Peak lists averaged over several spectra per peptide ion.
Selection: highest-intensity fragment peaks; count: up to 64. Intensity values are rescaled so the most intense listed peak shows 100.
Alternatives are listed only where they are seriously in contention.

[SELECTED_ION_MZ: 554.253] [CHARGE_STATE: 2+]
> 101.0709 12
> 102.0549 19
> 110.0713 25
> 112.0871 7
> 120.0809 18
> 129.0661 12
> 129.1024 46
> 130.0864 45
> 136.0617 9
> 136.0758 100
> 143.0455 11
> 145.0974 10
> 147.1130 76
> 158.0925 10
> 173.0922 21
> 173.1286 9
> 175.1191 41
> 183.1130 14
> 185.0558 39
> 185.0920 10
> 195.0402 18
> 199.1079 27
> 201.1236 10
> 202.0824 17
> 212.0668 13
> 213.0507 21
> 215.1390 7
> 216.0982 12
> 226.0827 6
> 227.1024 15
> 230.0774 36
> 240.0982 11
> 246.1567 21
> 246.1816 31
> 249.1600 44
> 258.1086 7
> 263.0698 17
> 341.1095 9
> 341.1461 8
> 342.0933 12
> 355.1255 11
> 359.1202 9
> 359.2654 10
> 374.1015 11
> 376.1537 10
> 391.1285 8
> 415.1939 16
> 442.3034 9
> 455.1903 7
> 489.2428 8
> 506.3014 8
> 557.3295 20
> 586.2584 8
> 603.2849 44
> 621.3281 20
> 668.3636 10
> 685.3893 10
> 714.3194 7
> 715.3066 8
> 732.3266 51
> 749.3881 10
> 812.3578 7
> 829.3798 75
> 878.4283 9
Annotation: 147.1130 y1 +K; 246.1816 y2 +V; 359.2654 y3 +I; 506.3014 y4 +M(ox); 621.3281 y5 +D; 749.3881 y6 +Q; 878.4283 y7 +E; 230.0774 b2 +DN; 359.1202 b3 +E; 129.1024 y1-H2O; 130.0864 y1-NH3; 442.3034 y4-CH4SO; 557.3295 y5-CH4SO; 685.3893 y6-CH4SO; 212.0668 b2-H2O; 213.0507 b2-NH3; 341.1095 b3-H2O; 342.0933 b3-NH3; 202.0824 a2; 376.1537 internal DM(ox)I; 391.1285 internal QDM(ox); 101.0709 immonium Q; 102.0549 immonium E
Possible peptides:
* DNEQDM(ox)IVK, 0.99
Calculated monoisotopic mass: 1106.4914 Da
Explained intensity: 36%
Bond coverage: 7 of 8
Source protein: LPS-assembly lipoprotein LptE (lptE, P0ADC1)
Protein's organism: Escherichia coli
Stretches of unproven order: D1-N2

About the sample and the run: The biological material was derived from Escherichia coli. For these spectra the fragmentation method was HCD.